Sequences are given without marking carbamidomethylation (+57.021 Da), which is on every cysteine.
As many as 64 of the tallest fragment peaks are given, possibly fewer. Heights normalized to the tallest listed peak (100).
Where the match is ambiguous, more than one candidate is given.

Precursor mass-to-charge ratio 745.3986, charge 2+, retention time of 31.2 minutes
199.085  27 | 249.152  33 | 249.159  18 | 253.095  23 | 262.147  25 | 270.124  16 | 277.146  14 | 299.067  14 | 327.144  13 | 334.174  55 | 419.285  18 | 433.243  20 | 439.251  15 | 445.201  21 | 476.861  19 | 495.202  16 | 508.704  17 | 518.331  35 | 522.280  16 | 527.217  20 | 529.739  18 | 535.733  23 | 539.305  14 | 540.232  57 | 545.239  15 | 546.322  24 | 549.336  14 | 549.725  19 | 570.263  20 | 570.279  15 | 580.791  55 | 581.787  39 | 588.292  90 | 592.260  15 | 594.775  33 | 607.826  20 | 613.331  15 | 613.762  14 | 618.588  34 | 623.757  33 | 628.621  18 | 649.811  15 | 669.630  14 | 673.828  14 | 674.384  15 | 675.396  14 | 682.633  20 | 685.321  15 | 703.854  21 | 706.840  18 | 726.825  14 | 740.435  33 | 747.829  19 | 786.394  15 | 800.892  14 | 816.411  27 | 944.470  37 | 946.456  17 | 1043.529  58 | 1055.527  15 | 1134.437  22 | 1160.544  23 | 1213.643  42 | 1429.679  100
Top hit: LYGLVQEVPQSEK, probability 99%
Intensity explained: 29%
Bond coverage: 6 of 12
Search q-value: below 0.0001
Protein: GDP-mannose 4,6-dehydratase (gmd, A0A0H3C5Y5)
Precursor neutral mass: 1488.783 Da
Specificity: one end was not made by the enzyme
Order not shown by the fragments: L1-Y2, E7-V8, P9-K13
Labelled peaks:
- 588.29: y5
- 816.41: y7
- 944.47: y8
- 1043.53: y9
- 522.28: y9++
- 1213.64: y11
- 334.17: b3
- 546.32: b5
- 674.38: b6
- 570.28: y5-H2O
- 786.39: b7-NH3
- 249.16: a2
- 518.33: a5
- 433.24: internal YGLV

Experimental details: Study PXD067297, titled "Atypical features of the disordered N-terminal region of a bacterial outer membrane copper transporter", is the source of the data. The sample derives from Caulobacter vibrioides NA1000. Experimental condition: strain: NA1000; medium: PYE. The proteins were cleaved with trypsin. Spectra were acquired on timsTOF Pro.